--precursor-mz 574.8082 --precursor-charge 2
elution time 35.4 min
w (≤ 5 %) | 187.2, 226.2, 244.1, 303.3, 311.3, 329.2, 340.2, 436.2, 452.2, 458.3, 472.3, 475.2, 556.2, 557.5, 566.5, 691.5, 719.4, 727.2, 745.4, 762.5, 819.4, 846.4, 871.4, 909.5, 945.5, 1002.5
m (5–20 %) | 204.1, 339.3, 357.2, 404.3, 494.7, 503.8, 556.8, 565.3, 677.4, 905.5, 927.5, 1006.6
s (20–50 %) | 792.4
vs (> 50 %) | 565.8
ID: AATIDTTATVGK (99%)
Molecular formula: C48H85N13O19
Monoisotopic mass: 1147.6085 Da
Matched intensity: 79%
Backbone bonds with an ion: 9 of 11
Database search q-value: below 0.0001
Protein match: Uncharacterized protein (AB1Y20_011558, A0AB34IJH0)
Residues: 39-50
Neutral mass: 1147.602 Da
Residues whose order the peaks leave open: none
What each peak is:
m/z 204.1: y2
m/z 226.2: b3-18
m/z 244.1: b3
m/z 303.3: y3
m/z 329.2: a4
m/z 357.2: b4
m/z 404.3: y4
m/z 472.3: b5
m/z 475.2: y5
m/z 494.7: y10-18^2
m/z 503.8: y10^2
m/z 565.8: parent-18^2
m/z 677.4: y7
m/z 745.4: b8
m/z 792.4: y8
m/z 846.4: b9
m/z 905.5: y9
m/z 927.5: b10-18
m/z 945.5: b10
m/z 1002.5: b11
m/z 1006.6: y10

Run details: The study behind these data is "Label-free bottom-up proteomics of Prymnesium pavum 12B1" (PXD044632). Taxon: Prymnesium parvum. Conditions of this sample: strain: 12B1; material: lyophilized cell pellet; extract: tryptic peptides (urea/SDS lysate). The protein sample was treated with trypsin for digestion. Tandem mass spectra were obtained on Orbitrap Fusion by means of CID fragmentation. The fragment scans are low resolution (about ±0.5 m/z).